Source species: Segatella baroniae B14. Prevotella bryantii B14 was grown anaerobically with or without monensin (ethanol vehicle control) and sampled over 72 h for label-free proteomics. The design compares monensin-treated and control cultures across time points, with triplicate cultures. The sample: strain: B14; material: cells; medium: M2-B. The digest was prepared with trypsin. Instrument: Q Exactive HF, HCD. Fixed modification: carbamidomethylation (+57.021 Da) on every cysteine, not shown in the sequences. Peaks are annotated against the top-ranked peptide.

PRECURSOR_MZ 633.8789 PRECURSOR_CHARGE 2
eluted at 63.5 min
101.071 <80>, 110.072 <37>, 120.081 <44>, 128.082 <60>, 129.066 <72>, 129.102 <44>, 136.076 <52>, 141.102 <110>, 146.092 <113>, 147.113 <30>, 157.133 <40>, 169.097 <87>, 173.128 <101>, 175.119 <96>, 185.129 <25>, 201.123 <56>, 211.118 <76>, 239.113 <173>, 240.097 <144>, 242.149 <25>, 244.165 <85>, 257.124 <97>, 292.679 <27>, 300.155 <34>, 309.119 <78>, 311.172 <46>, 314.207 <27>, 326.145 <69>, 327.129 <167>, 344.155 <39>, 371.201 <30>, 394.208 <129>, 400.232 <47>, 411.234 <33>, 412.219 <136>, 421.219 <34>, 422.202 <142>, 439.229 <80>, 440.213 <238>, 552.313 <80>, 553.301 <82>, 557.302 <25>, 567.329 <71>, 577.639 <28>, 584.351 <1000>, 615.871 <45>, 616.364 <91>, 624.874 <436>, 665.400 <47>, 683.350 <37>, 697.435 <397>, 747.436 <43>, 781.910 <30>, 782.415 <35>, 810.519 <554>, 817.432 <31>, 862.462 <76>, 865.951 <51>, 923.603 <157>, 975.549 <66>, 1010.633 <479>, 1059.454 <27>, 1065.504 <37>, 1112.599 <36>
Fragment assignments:
y1 +R	175.119
y5	584.351
y5^2	292.679
y6 +I	697.435
y7 +L	810.519
y8 +I	923.603
y9 +S	1010.633
b2 +QQ	257.124
b3 +S	344.155
y3-NH3	371.201
y5-NH3	567.329
b2-H2O	239.113
b2-NH3	240.097
b3-H2O	326.145
b3-NH3	327.129
b4-H2O	439.229
b4-NH3	440.213
b5-H2O	552.313
b5-NH3	553.301
b6-H2O	665.400
a1	101.071
prec-H2O^2	624.874
int(SI-CO)	173.128
int(SI)	201.123
int(PVN)	311.172
int(SIL)	314.207
Likeliest peptide: QQSILIPVNVR
Certainty: firm
PTMs: none; Elemental formula: C56H99N17O16; Precursor mass error: -1.8 ppm; Bond coverage: 6 of 10; Source protein: Outer membrane protein beta-barrel domain-containing protein (PBR_2304, D8DU39); Location: 95-105; Species: Segatella baroniae